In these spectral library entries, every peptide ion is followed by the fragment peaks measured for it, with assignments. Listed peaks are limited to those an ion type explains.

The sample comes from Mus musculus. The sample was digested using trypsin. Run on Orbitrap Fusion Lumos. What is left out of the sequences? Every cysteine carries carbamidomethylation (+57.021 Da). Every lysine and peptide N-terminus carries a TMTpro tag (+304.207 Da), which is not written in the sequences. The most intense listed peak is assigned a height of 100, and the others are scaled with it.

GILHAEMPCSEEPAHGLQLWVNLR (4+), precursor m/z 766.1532
1. 1403.807|13.48 y12+
2. 1235.690|8.92 y10+
3. 1098.648|26.61 y9+
4. 1041.637|11.08 y8+
5. 928.532|8.25 y7+
6. 796.508|8.07 b5+
7. 687.386|7.92 y5+
8. 618.357|7.41 y10++
9. 603.210|7.58 internal-PCSEE
10. 588.407|49.58 b3+
11. 528.796|6.71 b7++
12. 501.321|6.59 y4+
13. 475.320|24.11 b2+
14. 463.278|32.01 b6++
15. 398.756|20.58 b5++
16. 363.236|40.45 b4++
17. 305.215|6.63 tag ion
18. 258.094|9.58 internal-PC
19. 175.119|9.80 y1+
20. 159.093|7.95 W immonium
21. 110.072|100.00 H immonium
22. 104.053|7.98 M immonium
ID confidence: 99%

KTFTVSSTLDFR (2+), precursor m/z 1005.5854
1. 1688.952|5.06 b10+
2. 1273.644|6.92 y11+
3. 1172.612|4.05 y10+
4. 1167.735|2.62 b5-H2O+
5. 1086.677|2.95 b4+
6. 1025.525|2.90 y9+
7. 996.582|2.06 parent-H2O++
8. 985.638|3.21 b3+
9. 844.985|4.60 b10++
10. 838.564|2.25 b2+
11. 825.408|4.49 y7+
12. 738.381|3.15 y6+
13. 737.522|9.75 b1+
14. 721.934|3.24 b8-H2O++
15. 709.515|2.07 a1+
16. 550.298|2.01 y4+
17. 437.218|2.83 y3+
18. 322.189|100.00 y2+
19. 305.214|8.42 tag ion
20. 305.161|6.59 y2-NH3+
21. 175.120|27.21 y1+
22. 158.092|4.92 y1-NH3+
23. 120.082|3.13 F immonium
ID confidence: 99%